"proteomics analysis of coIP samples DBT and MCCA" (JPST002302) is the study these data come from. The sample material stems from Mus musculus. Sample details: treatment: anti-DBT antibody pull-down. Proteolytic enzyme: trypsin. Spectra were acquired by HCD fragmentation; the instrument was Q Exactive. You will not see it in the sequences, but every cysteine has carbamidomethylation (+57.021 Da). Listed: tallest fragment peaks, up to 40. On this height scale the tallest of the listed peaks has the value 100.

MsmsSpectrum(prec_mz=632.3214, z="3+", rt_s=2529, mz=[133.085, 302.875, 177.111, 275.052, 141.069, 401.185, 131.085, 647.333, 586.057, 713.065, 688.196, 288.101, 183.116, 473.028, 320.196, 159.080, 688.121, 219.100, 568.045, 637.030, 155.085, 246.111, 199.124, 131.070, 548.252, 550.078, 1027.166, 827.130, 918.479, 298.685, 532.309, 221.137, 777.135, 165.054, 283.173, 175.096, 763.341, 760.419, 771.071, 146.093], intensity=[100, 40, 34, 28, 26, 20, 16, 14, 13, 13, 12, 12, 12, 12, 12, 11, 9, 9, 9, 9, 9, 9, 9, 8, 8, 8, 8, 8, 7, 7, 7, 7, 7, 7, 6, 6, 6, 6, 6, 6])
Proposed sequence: (+42.01)-MNLFQSITSALDNSLAK
Chance of being right: 0.40
Ion assignments: 532.309 [y5] | 647.333 [y6 +D] | 760.419 [y7 +L] | 918.479 [y9 +SA] | 288.101 [b2 +(+42.01)-MN] | 401.185 [b3 +L] | 548.252 [b4 +F] | 763.341 [b6 +QS]